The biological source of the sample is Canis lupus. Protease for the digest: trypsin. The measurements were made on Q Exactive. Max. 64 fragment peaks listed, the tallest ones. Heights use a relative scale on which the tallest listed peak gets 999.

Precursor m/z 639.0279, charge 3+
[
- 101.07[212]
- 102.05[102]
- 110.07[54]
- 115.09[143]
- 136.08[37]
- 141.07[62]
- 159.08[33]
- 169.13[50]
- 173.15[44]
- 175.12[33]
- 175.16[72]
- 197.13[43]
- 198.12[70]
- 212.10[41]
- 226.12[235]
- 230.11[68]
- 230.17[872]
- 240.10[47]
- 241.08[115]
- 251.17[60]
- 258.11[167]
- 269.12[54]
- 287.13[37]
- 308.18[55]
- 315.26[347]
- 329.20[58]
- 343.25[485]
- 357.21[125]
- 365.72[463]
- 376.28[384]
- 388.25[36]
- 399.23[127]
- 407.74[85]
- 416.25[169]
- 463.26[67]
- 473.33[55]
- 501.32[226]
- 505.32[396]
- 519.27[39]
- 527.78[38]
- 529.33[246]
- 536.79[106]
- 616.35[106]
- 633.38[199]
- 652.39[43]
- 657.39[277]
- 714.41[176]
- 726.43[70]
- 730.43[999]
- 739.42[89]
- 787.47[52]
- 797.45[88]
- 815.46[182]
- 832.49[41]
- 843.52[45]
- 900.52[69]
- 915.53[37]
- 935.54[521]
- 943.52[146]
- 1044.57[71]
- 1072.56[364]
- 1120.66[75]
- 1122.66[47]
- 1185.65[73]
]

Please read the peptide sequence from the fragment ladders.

The 3+ precursor ion, m/z 639.0279, has neutral mass 1914.062 Da.

y-ion ladder, read starting at the C-terminus, from H2O plus a proton (19.018):
y1 376.28: +357.26 = K(+229.16)
y2 505.32: +129.04 = E
y3 633.38: +128.06 = Q
y4 730.43: +97.05 = P
y5 843.52: +113.09 = L/I
Last y -> MH+ (whole peptide): 1071.55 = an unresolved gap

b series, read from the N-terminus, starting from a proton (1.007):
b1 416.25: +415.24 = W with the terminal +229.16
b2 529.33: +113.08 = L/I
b3 657.39: +128.06 = Q
b4 714.41: +57.02 = G
b5 815.46: +101.05 = T
b6 943.52: +128.06 = Q
b7 1072.56: +129.04 = E
b8 1185.65: +113.09 = L/I

We match the spectrum to (+229.16)-WLQGTQELPQEK(+229.16), calculated mass 1914.062 Da. The ladders do not distinguish L from I.

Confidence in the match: firm
Peak annotations:
  101.07 imm(Q)
  102.05 imm(E)
  141.07 internal-GT-H2O
  159.08 internal-GT
  198.12 internal-PQ-CO
  212.10 internal-TQ-H2O
  226.12 internal-PQ
  230.11 internal-TQ
  230.17 intact tag
  240.10 internal-QE-H2O
  258.11 internal-QE
  269.12 internal-QGT-H2O
  287.13 internal-QGT
  308.18 y3-H2O^2+
  357.21 y4-NH3^2+
  365.72 y4^2+
  376.28 y1
  388.25 a1
  416.25 b1
  505.32 y2
  529.33 b2
  616.35 y3-NH3
  633.38 y3
  657.39 b3
  714.41 b4
  730.43 y4
  787.47 a5
  797.45 b5-H2O
  815.46 b5
  843.52 y5
  943.52 b6
  1044.57 a7
  1072.56 b7
  1185.65 b8